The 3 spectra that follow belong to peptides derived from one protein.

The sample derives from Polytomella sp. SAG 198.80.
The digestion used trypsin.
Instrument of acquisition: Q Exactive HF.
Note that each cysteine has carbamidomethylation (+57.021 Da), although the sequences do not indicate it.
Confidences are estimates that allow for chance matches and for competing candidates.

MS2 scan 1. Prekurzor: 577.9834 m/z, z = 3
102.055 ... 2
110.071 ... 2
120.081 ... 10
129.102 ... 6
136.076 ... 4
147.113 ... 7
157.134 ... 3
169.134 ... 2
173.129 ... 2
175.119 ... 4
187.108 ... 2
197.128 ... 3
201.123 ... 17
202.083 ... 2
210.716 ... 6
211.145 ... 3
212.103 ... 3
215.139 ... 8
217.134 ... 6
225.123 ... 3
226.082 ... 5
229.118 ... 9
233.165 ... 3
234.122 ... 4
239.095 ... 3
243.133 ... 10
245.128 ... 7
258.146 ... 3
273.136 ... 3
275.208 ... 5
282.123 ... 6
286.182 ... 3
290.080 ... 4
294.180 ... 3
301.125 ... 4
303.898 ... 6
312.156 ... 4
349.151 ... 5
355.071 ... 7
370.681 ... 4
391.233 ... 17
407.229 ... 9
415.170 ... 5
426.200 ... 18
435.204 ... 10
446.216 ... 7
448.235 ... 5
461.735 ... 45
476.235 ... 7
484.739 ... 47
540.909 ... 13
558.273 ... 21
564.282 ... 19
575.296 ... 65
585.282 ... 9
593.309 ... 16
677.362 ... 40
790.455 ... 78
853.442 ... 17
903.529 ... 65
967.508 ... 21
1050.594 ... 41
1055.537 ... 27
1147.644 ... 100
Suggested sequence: VELENPFILLCEKK, probability 99%
Labelled peaks:
immonium E 102.055
immonium F 120.081
y1-H2O 129.102
y1 147.113
a2 201.123
NP internal 212.103
EL-CO internal 215.139
PF-CO internal 217.134
EL-H2O internal 225.123
b2 229.118
EL internal 243.133
PF internal 245.128
EK internal 258.146
y2 275.208
CE internal 290.080
y4 564.282
b5 585.282
y5 677.362
y6 790.455
y7 903.529
y8 1050.594
y9 1147.644

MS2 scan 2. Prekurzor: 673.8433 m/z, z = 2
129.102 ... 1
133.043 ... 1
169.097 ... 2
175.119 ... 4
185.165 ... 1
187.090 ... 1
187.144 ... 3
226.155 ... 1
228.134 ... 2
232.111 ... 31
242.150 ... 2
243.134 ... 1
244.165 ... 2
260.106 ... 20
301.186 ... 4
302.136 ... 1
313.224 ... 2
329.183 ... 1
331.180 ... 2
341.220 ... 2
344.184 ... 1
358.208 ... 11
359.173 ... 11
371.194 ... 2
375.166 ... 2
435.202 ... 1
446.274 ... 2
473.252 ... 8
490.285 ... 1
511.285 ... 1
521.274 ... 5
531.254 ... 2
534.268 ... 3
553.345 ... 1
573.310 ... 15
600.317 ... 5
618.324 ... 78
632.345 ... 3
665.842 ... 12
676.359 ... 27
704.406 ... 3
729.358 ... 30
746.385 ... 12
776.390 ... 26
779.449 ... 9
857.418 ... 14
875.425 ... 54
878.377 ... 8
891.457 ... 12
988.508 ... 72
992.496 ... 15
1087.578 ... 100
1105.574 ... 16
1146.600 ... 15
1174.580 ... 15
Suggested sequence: CVVIEQPYGGPK, probability 99%
Labelled peaks:
y1-H2O 129.102
a1 133.043
y2-H2O 226.155
a2 232.111
IE internal 243.134
y2 244.165
b2 260.106
y3 301.186
a3 331.180
y4 358.208
b3 359.173
IEQ internal 371.194
PYGG internal 375.166
y5 521.274
y6 618.324
b6 729.358
y7 746.385
y8-H2O 857.418
y8 875.425
y9 988.508
y10 1087.578

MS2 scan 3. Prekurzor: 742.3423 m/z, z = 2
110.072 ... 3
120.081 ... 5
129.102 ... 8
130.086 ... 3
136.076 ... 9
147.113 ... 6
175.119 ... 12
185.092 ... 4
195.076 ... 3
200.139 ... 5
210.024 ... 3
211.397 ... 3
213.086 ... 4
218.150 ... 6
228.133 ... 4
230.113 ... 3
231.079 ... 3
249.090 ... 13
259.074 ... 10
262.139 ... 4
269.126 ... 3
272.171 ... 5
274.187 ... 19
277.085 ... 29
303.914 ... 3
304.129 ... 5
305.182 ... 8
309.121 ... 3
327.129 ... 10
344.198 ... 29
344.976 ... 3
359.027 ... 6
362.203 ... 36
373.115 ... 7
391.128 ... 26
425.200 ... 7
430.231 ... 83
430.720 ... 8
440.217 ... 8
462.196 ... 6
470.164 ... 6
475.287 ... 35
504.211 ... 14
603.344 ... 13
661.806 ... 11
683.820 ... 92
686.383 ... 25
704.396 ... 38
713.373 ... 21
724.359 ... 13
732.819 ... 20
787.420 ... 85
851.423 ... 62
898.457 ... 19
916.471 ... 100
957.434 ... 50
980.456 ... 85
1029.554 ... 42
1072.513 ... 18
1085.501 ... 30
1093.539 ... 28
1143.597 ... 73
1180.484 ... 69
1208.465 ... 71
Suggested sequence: M(ox)ENLEM(ox)TQLGSAK, probability 99%
Labelled peaks:
y1-H2O 129.102
y1-NH3 130.086
y1 147.113
y2-H2O 200.139
b2-CH4SO 213.086
y2 218.150
a2 249.090
b2-H2O 259.074
b2 277.085
y3 305.182
b3-CH4SO 327.129
y4 362.203
b3-H2O 373.115
b3 391.128
b4-CH4SO 440.217
y5 475.287
b4 504.211
y6 603.344
y7-H2O 686.383
y7 704.396
y8 851.423
y9-CH4SO 916.471
y10-CH4SO 1029.554
y11-CH4SO 1143.597

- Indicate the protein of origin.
  Uncharacterized protein (PPAR00522_LOCUS16354, A0A7S0V829, Polytomella parva).

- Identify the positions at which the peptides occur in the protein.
  CVVIEQPYGGPK (64-75), VELENPFILLCEKK (240-253), MENLEMTQLGSAK (336-348).

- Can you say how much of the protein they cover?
  39/409 residues (10%).